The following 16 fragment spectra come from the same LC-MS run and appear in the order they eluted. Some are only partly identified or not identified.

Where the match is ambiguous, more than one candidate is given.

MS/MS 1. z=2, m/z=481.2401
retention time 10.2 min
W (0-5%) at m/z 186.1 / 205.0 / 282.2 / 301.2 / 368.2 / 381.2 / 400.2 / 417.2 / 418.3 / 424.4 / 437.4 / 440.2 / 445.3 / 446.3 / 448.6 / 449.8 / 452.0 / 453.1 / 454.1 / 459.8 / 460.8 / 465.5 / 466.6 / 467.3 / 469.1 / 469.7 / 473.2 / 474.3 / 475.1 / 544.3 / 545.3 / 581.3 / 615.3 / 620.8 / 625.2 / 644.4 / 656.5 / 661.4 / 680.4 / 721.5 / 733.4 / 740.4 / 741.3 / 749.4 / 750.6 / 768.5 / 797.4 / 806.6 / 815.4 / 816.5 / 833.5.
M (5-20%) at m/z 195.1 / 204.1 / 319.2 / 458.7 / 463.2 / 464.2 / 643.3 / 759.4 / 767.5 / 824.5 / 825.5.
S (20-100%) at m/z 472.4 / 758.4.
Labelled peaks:
204.1 → y2 +GK
319.2 → y3 +N(+0.98)
418.3 → y4 +V
581.3 → y5 +Y
680.4 → y6 +V
767.5 → y7 +S
824.5 → y8 +G
195.1 → b2 +HG
381.2 → b4 +SV
544.3 → b5 +Y
643.3 → b6 +V
758.4 → b7 +N(+0.98)
815.4 → b8 +G
749.4 → y7-18
740.4 → b7-18
615.3 → a6
472.4 → prec-18(2+)
644.4 → b6 M+1
759.4 → b7 M+1
768.5 → y7 M+1
816.5 → b8 M+1
825.5 → y8 M+1
Peptide call: HGSVYVN(+0.98)GK (high, 99%)

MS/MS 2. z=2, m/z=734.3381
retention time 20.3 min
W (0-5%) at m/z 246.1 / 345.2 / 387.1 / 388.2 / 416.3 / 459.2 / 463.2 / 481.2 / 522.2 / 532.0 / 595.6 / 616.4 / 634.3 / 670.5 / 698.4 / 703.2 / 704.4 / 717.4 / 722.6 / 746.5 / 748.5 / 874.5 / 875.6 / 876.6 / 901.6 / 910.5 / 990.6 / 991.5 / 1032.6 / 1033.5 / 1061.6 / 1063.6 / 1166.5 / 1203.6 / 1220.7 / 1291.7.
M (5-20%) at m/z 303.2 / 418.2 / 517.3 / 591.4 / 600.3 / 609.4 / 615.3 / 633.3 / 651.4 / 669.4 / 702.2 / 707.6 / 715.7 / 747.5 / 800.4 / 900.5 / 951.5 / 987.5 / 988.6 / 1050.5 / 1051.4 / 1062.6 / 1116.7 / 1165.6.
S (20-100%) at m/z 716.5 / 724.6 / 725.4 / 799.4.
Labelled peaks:
303.2 → y2 +QR
418.2 → y3 +N(+0.98)
517.3 → y4 +V
799.4 → y7 +PGQ
900.5 → y8 +T
987.5 → y9 +S
1116.7 → y10 +E
609.4 → y11(2+) +T
481.2 → b4
669.4 → b6 +ST
951.5 → b9 +PGQ
1050.5 → b10 +V
1165.6 → b11 +N(+0.98)
600.3 → y11-18(2+)
463.2 → b4-18
651.4 → b6-18
1032.6 → b10-18
670.5 → b6 M+1
800.4 → y7 M+1
901.6 → y8 M+1
988.6 → y9 M+1
1051.4 → b10 M+1
1166.5 → b11 M+1
Peptide call: YSTESTPGQVN(+0.98)QR (high, 98%)

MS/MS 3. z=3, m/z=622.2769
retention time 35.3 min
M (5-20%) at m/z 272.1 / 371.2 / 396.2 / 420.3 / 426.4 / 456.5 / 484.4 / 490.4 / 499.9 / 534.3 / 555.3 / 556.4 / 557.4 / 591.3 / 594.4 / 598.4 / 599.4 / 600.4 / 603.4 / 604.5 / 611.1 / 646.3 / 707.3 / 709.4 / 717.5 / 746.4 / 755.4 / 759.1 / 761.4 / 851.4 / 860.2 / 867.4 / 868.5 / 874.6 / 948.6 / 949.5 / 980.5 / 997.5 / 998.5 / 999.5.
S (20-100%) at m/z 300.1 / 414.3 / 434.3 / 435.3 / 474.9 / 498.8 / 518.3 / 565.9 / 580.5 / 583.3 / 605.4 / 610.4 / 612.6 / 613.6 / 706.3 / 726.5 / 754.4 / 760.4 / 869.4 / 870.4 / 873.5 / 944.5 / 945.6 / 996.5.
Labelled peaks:
420.3 → y4
534.3 → y5 +N
591.3 → y6 +G
706.3 → y7 +N(+0.98)
869.4 → y8 +Y
435.3 → y8(2+)
998.5 → y9 +E
556.4 → y10(2+) +L
613.6 → y11(2+) +N
726.5 → y13(2+) +PE
414.3 → b4
754.4 → b7 +PEN
867.4 → b8 +L
434.3 → b8(2+)
996.5 → b9 +E
498.8 → b9(2+)
580.5 → b10(2+) +Y
759.1 → b14(2+)
980.5 → y9-18
604.5 → y11-18(2+)
717.5 → y13-18(2+)
396.2 → b4-18
707.3 → y7 M+1
755.4 → b7 M+1
868.5 → b8 M+1
870.4 → y8 M+1
997.5 → b9 M+1
999.5 → y9 M+1
Peptide call: QGEVPENLEYN(+0.98)GNADSK (fairly high, 95%)

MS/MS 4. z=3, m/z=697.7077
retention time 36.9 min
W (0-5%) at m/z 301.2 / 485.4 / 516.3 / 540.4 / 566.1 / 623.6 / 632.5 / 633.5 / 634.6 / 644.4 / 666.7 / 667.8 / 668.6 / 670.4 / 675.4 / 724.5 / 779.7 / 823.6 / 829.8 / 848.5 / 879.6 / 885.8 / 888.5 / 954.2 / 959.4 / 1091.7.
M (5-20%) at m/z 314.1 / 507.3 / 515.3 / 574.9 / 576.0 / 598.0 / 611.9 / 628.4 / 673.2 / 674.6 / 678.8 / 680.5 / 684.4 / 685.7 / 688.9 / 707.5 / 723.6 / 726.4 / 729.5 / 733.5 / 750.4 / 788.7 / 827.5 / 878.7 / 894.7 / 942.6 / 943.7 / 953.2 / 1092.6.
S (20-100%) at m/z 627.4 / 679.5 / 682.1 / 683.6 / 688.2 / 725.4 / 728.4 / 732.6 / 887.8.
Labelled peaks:
627.4 → y5
728.4 → y6 +T
827.5 → y7 +V
942.6 → y8 +D
683.6 → y12(2+)
788.7 → y14(2+) +PL
887.8 → y16(2+) +PT
953.2 → y17(2+) +M
515.3 → b5
725.4 → b7 +PL
574.9 → b11(2+)
632.5 → b12(2+) +D
682.1 → b13(2+) +V
732.6 → b14(2+) +T
894.7 → b17(2+) +PQV
674.6 → y12-18(2+)
878.7 → y16-18(2+)
707.5 → b7-18
723.6 → b14-18(2+)
628.4 → y5 M+1
726.4 → b7 M+1
729.5 → y6 M+1
943.7 → y8 M+1
Peptide call: GKMPTPLPPTQDVTPQVQR as its M+1 isotope (high, 99%)

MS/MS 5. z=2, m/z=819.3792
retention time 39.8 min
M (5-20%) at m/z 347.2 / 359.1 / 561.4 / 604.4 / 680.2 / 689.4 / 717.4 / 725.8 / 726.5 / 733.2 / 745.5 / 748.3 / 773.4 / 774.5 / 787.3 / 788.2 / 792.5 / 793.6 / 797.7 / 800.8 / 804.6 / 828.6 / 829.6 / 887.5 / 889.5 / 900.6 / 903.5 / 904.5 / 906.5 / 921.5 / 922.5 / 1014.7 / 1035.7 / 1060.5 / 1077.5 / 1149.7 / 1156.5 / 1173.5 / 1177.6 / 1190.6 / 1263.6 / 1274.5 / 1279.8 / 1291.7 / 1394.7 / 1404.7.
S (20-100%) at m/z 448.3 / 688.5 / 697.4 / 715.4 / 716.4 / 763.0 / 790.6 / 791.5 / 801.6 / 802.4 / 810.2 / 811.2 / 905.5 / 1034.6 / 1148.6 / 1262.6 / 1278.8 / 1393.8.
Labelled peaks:
347.2 → y3 +LSK
448.3 → y4 +T
561.4 → y5 +I
790.6 → y7 +ND
905.5 → y8 +D
1034.6 → y9 +E
1148.6 → y10 +N
1262.6 → y11 +N
1393.8 → y12 +M
697.4 → y12(2+)
763.0 → y13(2+) +M
604.4 → b5
733.2 → b6 +E
1077.5 → b9 +DND
1190.6 → b10 +I
1291.7 → b11 +T
1404.7 → b12 +L
773.4 → y7-17
887.5 → y8-18
715.4 → b6-18
716.4 → b6-17
1060.5 → b9-17
1173.5 → b10-17
1274.5 → b11-17
810.2 → prec-18(2+)
717.4 → b6-17 M+1
906.5 → y8 M+1
1035.7 → y9 M+1
1149.7 → y10 M+1
1263.6 → y11 M+1
1394.7 → y12 M+1
Peptide call: IMMNNEDNDITLSK (high, 99%)
Cleavage: one end was not made by the enzyme

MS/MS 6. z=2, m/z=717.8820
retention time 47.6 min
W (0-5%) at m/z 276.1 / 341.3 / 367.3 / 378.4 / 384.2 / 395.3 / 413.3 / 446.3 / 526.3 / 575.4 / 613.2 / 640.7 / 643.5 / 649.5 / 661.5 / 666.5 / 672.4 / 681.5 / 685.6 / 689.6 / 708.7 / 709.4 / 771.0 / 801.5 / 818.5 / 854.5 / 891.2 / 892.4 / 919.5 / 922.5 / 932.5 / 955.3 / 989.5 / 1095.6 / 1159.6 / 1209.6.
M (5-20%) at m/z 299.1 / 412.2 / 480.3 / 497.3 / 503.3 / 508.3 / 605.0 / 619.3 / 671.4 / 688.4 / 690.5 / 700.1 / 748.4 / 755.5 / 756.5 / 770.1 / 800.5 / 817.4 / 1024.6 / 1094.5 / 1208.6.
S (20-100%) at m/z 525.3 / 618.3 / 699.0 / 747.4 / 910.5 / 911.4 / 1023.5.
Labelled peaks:
276.1 → y2 +TR
446.3 → y4 +GI
503.3 → y5 +G
618.3 → y6 +N(+0.98)
747.4 → y7 +E
910.5 → y8 +Y
1023.5 → y9 +I
1094.5 → y10 +A
1208.6 → y11 +N
605.0 → y11(2+)
661.5 → y12(2+) +L
341.3 → b3 +LLN
412.2 → b4 +A
525.3 → b5 +I
688.4 → b6 +Y
817.4 → b7 +E
932.5 → b8 +N(+0.98)
989.5 → b9 +G
1159.6 → b11 +GI
892.4 → y8-18
395.3 → b4-17
508.3 → b5-17
671.4 → b6-17
800.5 → b7-17
384.2 → a4
497.3 → a5
413.3 → b4 M+1
526.3 → b5 M+1
619.3 → y6 M+1
672.4 → b6-17 M+1
748.4 → y7 M+1
801.5 → b7-17 M+1
818.5 → b7 M+1
911.4 → y8 M+1
1024.6 → y9 M+1
1095.6 → y10 M+1
1209.6 → y11 M+1
Peptide call: LLNAIYEN(+0.98)GGITR (high, 99%)

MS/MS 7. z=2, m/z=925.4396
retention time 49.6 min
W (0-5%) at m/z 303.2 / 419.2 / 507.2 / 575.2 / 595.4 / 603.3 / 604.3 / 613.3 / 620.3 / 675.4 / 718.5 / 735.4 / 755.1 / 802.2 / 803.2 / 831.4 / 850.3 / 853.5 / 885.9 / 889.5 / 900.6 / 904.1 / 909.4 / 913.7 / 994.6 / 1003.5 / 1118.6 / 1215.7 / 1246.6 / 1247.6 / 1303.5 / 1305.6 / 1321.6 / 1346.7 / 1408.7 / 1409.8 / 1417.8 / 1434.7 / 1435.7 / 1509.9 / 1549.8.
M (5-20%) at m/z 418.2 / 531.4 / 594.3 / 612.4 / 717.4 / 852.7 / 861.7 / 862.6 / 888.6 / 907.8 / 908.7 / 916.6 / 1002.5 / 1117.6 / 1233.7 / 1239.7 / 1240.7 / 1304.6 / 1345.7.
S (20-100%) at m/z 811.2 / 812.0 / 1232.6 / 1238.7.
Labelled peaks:
604.3 → y7
675.4 → y8 +A
907.8 → y10 +TM
994.6 → y11 +S
1238.7 → y13 +PF
1408.7 → y15 +GL
811.2 → y17(2+) +PN(+0.98)
861.7 → y18(2+) +T
612.4 → b7
1246.6 → b13
1303.5 → b14 +G
594.3 → b7-18
916.6 → prec-18(2+)
613.3 → b7 M+1
1239.7 → y13 M+1
1247.6 → b13 M+1
1409.8 → y15 M+1
Peptide call: GATPN(+0.98)GLPFSTMAGQTGGGK (fairly high, 95%)

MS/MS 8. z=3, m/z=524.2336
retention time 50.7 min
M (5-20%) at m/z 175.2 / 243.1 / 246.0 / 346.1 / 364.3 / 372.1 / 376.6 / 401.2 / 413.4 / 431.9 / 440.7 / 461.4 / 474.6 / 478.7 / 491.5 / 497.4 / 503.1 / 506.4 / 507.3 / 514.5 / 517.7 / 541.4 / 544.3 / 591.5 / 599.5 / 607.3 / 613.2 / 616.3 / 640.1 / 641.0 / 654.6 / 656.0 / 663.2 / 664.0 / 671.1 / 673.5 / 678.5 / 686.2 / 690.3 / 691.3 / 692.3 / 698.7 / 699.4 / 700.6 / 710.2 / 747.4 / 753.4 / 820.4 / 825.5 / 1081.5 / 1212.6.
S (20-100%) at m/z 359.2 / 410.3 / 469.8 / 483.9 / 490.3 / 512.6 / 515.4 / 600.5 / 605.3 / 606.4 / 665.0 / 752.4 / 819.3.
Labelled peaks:
175.2 → y1 +R
359.2 → y3 +LA
490.3 → y4 +M
605.3 → y5 +D
752.4 → y6 +F
376.6 → y6(2+)
440.7 → y7(2+) +Q
514.5 → y8(2+) +M(+15.99)
600.5 → y10(2+) +N(+0.98)G
665.0 → y11(2+) +E
243.1 → b2 +LE
372.1 → b3 +E
544.3 → b5 +N(+0.98)G
691.3 → b6 +M(+15.99)
346.1 → b6(2+)
819.3 → b7 +Q
410.3 → b7(2+)
483.9 → b8(2+) +F
1081.5 → b9 +D
541.4 → b9(2+)
1212.6 → b10 +M
663.2 → b11(2+) +L
698.7 → b12(2+) +A
431.9 → y7-18(2+)
401.2 → b7-18(2+)
491.5 → y4 M+1
606.4 → y5 M+1
692.3 → b6 M+1
753.4 → y6 M+1
820.4 → b7 M+1
Peptide call: LEEN(+0.98)GM(+15.99)QFDMLAR (fairly high, 95%)

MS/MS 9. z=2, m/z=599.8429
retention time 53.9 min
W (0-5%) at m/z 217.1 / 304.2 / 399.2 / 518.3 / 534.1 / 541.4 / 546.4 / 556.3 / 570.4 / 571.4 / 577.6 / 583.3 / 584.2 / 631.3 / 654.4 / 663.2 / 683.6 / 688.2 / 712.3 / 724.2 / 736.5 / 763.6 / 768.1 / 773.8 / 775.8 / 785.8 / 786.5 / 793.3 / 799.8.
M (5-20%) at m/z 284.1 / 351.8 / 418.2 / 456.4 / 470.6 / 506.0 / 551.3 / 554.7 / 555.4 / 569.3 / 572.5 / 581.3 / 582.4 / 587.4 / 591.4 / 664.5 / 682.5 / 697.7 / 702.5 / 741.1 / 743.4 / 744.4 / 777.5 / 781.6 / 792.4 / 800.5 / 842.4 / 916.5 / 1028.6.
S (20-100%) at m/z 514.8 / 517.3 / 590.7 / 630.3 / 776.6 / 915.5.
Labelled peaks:
304.2 → y2 +ER
418.2 → y3 +N
517.3 → y4 +V
630.3 → y5 +I
743.4 → y6 +L
800.5 → y7 +G
915.5 → y8 +N(+0.98)
1028.6 → y9 +I
514.8 → y9(2+)
571.4 → y10(2+) +L
284.1 → b3 +GLI
399.2 → b4 +N(+0.98)
569.3 → b6 +GL
682.5 → b7 +I
781.6 → b8 +V
506.0 → y9-18(2+)
551.3 → b6-18
664.5 → b7-18
541.4 → a6
654.4 → a7
590.7 → prec-18(2+)
518.3 → y4 M+1
570.4 → b6 M+1
631.3 → y5 M+1
683.6 → b7 M+1
744.4 → y6 M+1
916.5 → y8 M+1
Peptide call: GLIN(+0.98)GLIVNER (high, 99%)

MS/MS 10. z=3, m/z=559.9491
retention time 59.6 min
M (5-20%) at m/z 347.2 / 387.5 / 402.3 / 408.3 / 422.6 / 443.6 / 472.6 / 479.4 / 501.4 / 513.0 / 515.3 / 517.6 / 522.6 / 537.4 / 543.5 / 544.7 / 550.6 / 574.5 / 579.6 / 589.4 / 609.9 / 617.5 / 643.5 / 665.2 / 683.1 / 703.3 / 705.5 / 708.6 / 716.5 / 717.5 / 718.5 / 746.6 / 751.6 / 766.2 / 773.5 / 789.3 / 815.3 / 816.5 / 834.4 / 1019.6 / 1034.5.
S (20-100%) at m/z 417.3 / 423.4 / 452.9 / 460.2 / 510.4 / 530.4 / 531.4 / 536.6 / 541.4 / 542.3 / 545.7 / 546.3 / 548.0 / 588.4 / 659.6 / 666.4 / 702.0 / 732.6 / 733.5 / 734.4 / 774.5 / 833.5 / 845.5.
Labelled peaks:
347.2 → y3 +AEK
460.2 → y4 +L
531.4 → y5 +A
588.4 → y6 +G
659.6 → y7 +A
774.5 → y8 +N(+0.98)
845.5 → y9 +A
423.4 → y9(2+)
522.6 → y11(2+) +VV
833.5 → b7
452.9 → b8(2+) +A
1019.6 → b9 +N(+0.98)
510.4 → b9(2+)
545.7 → b10(2+) +A
574.5 → b11(2+) +G
609.9 → b12(2+) +A
666.4 → b13(2+) +L
702.0 → b14(2+) +A
589.4 → y6 M+1
834.4 → b7 M+1
Peptide call: ELNYDVVAN(+0.98)AGALAEK (fairly high, 95%)

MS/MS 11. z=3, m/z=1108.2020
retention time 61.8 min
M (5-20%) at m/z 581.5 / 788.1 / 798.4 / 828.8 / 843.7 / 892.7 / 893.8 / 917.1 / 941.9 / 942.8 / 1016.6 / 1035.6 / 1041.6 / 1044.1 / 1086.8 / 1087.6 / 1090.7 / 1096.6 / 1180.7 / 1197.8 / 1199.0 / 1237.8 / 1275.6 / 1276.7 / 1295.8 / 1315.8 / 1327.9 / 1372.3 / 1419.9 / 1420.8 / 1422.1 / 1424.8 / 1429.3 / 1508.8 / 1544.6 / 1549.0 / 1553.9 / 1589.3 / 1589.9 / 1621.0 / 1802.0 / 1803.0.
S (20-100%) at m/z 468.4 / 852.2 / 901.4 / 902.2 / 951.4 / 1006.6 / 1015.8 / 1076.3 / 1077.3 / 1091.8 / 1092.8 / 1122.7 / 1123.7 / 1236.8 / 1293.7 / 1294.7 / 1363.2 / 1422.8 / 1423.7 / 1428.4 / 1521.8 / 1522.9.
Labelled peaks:
468.4 → y4
581.5 → y5 +I
1122.7 → y10
1236.8 → y11 +N
1293.7 → y12 +G
1422.8 → y13 +E
1521.8 → y14 +V
1621.0 → y15 +V
1327.9 → y25(2+)
798.4 → b7
1041.6 → b9 +KN(+0.98)
1197.8 → b11 +GV
788.1 → b14(2+) +DFD
852.2 → b16(2+) +GA
1802.0 → b17 +V
951.4 → b18(2+) +V
1015.8 → b19(2+) +E
1044.1 → b20(2+) +G
1428.4 → b27(2+)
1276.7 → y12-17
1180.7 → b11-17
892.7 → b17-18(2+)
1544.6 → b29-18(2+)
1123.7 → y10 M+1
1199.0 → b11 M+1
1237.8 → y11 M+1
1294.7 → y12 M+1
1423.7 → y13 M+1
1522.9 → y14 M+1
1803.0 → b17 M+1
Peptide call: QVQELAEKN(+0.98)GVDFDGAVVEGNPSDEIISYAK (fairly high, 90%)

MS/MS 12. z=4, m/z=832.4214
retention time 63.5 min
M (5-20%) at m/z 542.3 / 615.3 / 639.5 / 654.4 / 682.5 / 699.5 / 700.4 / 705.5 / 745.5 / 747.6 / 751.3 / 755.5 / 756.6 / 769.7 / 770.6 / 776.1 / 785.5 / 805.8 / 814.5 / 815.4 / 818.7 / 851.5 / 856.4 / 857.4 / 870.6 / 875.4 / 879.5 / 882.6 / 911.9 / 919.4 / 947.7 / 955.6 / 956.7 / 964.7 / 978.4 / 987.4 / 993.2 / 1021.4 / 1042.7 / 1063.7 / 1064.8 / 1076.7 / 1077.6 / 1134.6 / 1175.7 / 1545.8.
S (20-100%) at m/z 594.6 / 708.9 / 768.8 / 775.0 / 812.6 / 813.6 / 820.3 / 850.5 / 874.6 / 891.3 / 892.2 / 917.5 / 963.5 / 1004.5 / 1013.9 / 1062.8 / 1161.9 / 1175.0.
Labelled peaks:
615.3 → y5
785.5 → y7 +AV
882.6 → y8 +P
594.6 → y17(3+)
1062.8 → y20(2+) +PMD
708.9 → y20(3+)
1161.9 → y22(2+) +PT
775.0 → y22(3+)
812.6 → y23(3+) +L
917.5 → y26(3+) +QAD
993.2 → y28(3+) +NI
705.5 → b5
1004.5 → b8 +ADL
1545.8 → b13
870.6 → b15(2+) +PP
891.3 → b7 or y17(2+)
1013.9 → y19(2+) or b28(3+)
Peptide call: WYNIQADLPTPMDPPLHPATGKPAVPDDLR as its M+1 isotope (fairly high, 90%)

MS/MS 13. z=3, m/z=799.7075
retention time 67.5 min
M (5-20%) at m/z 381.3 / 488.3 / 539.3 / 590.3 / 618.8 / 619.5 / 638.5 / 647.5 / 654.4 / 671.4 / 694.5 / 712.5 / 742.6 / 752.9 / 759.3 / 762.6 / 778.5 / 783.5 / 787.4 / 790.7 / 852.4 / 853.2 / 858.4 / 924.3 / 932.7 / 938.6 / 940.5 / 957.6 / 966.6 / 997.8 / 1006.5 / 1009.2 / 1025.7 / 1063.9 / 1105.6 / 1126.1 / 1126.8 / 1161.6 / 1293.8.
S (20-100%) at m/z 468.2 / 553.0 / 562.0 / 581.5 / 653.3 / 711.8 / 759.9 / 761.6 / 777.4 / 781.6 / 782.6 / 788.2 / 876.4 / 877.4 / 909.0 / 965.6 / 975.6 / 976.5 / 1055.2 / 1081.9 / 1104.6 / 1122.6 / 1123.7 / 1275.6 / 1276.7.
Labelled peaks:
381.3 → y3 +YAK
468.2 → y4 +S
694.5 → y6 +II
938.6 → y8 +DE
1025.7 → y9 +S
1122.6 → y10 +P
562.0 → y10(2+)
618.8 → y11(2+) +N
1293.8 → y12 +G
647.5 → y12(2+)
711.8 → y13(2+) +E
761.6 → y14(2+) +V
932.7 → y18(2+)
1063.9 → y20(2+) +DF
777.4 → b8
876.4 → b9 +V
975.6 → b10 +V
1104.6 → b11 +E
553.0 → b11(2+)
1161.6 → b12 +G
1275.6 → b13 +N
788.2 → b16(2+) +PSD
852.4 → b17(2+) +E
909.0 → b18(2+) +I
965.6 → b19(2+) +I
1009.2 → b20(2+) +S
1126.1 → b22(2+) +YA
759.3 → b8-18
858.4 → b9-18
581.5 → y5 or b12(2+)
638.5 → b13(2+) or y12-18(2+)
778.5 → b8 M+1
877.4 → b9 M+1
976.5 → b10 M+1
1105.6 → b11 M+1
1123.7 → y10 M+1
1276.7 → b13 M+1
Peptide call: N(+0.98)GVDFDGAVVEGNPSDEIISYAK (fairly high, 85%)

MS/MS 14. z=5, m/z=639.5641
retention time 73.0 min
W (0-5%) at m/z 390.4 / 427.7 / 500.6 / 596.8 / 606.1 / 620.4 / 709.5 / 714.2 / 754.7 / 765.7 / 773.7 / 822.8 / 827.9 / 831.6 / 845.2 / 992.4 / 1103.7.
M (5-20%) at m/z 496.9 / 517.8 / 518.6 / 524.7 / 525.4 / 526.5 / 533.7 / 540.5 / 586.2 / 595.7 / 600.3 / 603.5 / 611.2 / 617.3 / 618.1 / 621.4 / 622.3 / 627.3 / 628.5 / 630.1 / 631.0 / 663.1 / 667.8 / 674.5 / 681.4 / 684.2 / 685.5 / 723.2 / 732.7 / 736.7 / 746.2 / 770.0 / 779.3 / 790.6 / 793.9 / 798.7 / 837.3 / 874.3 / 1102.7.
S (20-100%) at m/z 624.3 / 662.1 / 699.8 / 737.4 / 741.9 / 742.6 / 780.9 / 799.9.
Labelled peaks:
630.1 → y11(2+)
742.6 → y13(2+) +PK
624.3 → y17(3+)
662.1 → y18(3+) +I
699.8 → y19(3+) +L
780.9 → y22(3+) +DGA
798.7 → b17(2+)
799.9 → y23(3+) or y14(2+)
Peptide call: VLELAGTIGDGALINASNPKDFDVAIPIIKK as its M+1 isotope (medium, 80%)

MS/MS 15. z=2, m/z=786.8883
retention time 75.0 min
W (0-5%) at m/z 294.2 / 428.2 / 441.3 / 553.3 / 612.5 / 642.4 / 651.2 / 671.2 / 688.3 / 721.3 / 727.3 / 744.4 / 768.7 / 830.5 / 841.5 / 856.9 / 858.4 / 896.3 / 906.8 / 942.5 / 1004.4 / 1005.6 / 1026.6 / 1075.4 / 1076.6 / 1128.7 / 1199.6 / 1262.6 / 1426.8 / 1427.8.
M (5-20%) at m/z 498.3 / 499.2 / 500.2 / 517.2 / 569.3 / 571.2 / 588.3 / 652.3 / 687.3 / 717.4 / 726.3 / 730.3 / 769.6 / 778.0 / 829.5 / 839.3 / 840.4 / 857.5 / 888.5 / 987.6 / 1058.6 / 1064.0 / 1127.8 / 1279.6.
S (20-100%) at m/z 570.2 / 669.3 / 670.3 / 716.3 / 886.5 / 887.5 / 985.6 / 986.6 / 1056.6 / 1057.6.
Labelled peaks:
294.2 → y2 +FK
441.3 → y3 +F
498.3 → y4 +G
569.3 → y5 +A
716.3 → y6 +F
829.5 → y7 +I
886.5 → y8 +G
985.6 → y9 +V
1056.6 → y10 +A
1127.8 → y11 +A
517.2 → b5
588.3 → b6 +A
687.3 → b7 +V
744.4 → b8 +G
857.5 → b9 +I
1004.4 → b10 +F
1075.4 → b11 +A
1279.6 → b13 +GF
428.2 → b4-18
499.2 → b5-18
570.2 → b6-18
669.3 → b7-18
670.3 → b7-17
726.3 → b8-18
839.3 → b9-18
840.4 → b9-17
1262.6 → b13-17
778.0 → prec-18(2+)
671.2 → b7-17 M+1
688.3 → b7 M+1
717.4 → y6 M+1
830.5 → y7 M+1
841.5 → b9-17 M+1
858.4 → b9 M+1
887.5 → y8 M+1
986.6 → y9 M+1
1005.6 → b10 M+1
1057.6 → y10 M+1
1076.6 → b11 M+1
1128.7 → y11 M+1
Peptide call: ESN(+0.98)NAAVGIFAGFFK (medium, 65%) or ESNN(+0.98)AAVGIFAGFFK (very low, 30%)
Same sequence; the site is what is uncertain.

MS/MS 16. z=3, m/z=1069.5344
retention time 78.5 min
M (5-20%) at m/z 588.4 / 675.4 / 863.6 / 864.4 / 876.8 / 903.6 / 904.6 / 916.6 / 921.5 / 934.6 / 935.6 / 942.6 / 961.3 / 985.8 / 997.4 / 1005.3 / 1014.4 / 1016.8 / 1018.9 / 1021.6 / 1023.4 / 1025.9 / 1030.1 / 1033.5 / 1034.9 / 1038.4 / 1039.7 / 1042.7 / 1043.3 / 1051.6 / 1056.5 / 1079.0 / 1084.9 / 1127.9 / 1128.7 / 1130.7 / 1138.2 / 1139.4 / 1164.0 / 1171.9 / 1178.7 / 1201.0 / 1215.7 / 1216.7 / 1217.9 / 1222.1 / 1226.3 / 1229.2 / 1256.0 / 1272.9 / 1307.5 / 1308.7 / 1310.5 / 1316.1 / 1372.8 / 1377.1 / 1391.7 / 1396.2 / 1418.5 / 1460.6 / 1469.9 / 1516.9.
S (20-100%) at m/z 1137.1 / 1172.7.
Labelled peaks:
588.4 → y6
675.4 → y7 +S
903.6 → y9 +VE
1215.7 → y13
921.5 → y19(2+)
1137.1 → y23(2+)
1172.7 → y24(2+) +A
1229.2 → y25(2+) +L
1272.9 → y26(2+) +S
1316.1 → y27(2+) +S
1372.8 → y28(2+) +L
863.6 → b8
934.6 → b9 +A
1308.7 → b12 +PNY
1310.5 → b26(2+)
1396.2 → b28(2+) +GD
1460.6 → b30(2+) +GA
1516.9 → b31(2+) +L
916.6 → b9-18
864.4 → b8 M+1
Peptide call: DEAFLSSLAPNYGGN(+0.98)LDIIGGVVVESGDGALR (medium, 65%) or DEAFLSSLAPN(+0.98)YGGNLDIIGGVVVESGDGALR (very low, 5%)
Same sequence; the site is what is uncertain.

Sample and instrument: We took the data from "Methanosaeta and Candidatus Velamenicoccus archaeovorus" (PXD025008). Experimental condition: run type: fraction series; organism: Methanosaeta and Candidatus Velamenicoccus archaeovorus (enrichment culture); material: cells; medium: methanogenic medium with limonene as carbon source; fraction: gel slice 10. Proteins were subjected to digestion with trypsin. How were the spectra acquired? On LTQ Orbitrap Velos, using CID. Fragment masses are of low resolution, good to about 0.5 m/z.